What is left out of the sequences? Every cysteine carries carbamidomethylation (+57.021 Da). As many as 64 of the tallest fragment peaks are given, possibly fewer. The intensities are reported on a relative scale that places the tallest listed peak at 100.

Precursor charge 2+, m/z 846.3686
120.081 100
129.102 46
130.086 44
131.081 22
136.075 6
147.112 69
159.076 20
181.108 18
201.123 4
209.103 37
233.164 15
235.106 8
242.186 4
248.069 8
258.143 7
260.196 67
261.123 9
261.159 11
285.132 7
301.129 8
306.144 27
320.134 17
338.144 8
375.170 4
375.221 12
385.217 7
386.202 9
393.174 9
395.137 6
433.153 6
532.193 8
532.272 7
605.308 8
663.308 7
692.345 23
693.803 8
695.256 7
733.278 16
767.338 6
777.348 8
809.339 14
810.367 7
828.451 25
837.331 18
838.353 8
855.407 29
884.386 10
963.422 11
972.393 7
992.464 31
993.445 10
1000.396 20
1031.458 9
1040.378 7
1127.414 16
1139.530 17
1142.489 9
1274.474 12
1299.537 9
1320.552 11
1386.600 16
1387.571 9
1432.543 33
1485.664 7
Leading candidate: SAFSCFHYSTEDIK (99%)
Modifications: only the fixed ones | Elemental formula: C75H106N18O25S | Share of listed intensity explained: 67% | Bond coverage: 11 of 13 | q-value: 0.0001 | Source protein: Mitochondrial intermembrane space import and assembly protein 40 (Chchd4, Q8VEA4) | Neutral mass: 1690.723 Da | Residues the ladder does not order: S1-A2, T10-E11
Annotation: 120.081 (immonium F), 129.102 (y1-18), 130.086 (y1-17), 131.081 (a2), 136.075 (immonium Y), 147.112 (y1), 159.076 (b2), 235.106 (internal FS), 242.186 (y2-18), 248.069 (internal SC), 260.196 (y2), 285.132 (internal FH), 301.129 (internal HY), 306.144 (b3), 375.170 (b4-18), 375.221 (y3), 393.174 (b4), 395.137 (internal FSC), 433.153 (internal STED), 532.193 (internal SCFH), 605.308 (y5), 692.345 (y6), 693.803 (y11^2), 767.338 (y12^2), 809.339 (a7), 837.331 (b7), 855.407 (y7), 992.464 (y8), 1000.396 (b8), 1139.530 (y9), 1386.600 (y11), 1432.543 (b12)

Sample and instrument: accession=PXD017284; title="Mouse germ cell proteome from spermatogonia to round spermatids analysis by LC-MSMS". The sample derives from Mus musculus. Experimental condition: material: male germ cells; fraction: fraction 2. Cleaved with trypsin. The spectra come from Q Exactive HF, and fragmentation was by HCD.